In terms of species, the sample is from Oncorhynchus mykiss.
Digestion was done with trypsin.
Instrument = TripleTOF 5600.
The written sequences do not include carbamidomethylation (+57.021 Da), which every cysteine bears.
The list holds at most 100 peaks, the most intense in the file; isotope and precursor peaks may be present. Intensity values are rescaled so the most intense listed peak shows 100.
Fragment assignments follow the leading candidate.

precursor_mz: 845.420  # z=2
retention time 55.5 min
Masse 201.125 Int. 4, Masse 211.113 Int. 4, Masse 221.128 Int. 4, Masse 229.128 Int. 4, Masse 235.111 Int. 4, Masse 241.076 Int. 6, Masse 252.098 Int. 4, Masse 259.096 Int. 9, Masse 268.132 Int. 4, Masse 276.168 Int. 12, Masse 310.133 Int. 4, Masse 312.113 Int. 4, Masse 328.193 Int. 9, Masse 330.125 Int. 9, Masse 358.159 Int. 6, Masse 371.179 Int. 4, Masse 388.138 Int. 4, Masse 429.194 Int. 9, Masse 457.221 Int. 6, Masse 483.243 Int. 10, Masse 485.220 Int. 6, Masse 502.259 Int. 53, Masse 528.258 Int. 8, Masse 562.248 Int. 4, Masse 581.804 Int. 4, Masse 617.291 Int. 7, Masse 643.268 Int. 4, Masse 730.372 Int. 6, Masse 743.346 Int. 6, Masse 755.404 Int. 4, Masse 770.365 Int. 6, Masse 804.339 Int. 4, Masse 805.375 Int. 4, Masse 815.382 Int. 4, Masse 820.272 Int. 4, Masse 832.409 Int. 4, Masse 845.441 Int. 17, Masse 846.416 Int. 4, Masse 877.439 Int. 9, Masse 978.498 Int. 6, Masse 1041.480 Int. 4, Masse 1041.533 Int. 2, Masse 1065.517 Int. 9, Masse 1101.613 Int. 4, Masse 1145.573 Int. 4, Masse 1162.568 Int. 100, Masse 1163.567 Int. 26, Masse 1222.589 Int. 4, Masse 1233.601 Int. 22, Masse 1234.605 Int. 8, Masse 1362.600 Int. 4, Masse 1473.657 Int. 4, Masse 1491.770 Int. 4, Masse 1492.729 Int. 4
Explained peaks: 276.168 -> y2, 328.193 -> b3, 358.159 -> int. VEE, 429.194 -> int. VEEA, 457.221 -> b4, 502.259 -> y4, 528.258 -> b5, 617.291 -> y5, 730.372 -> y6, 877.439 -> y7, 978.498 -> y8, 1065.517 -> y9, 1162.568 -> y10, 1163.567 -> y10 13C, 1233.601 -> y11, 1234.605 -> y11 13C, 1473.657 -> y13-H2O
Interpretation: VVEEAPSTFLDPETR
Confidence: 0.99
Formula: C74H116N18O27 | Calculated monoisotopic mass: 1688.8257 Da | Matched intensity: 61% | Order taken from the database: V1-E3, P12-E13, T14-R15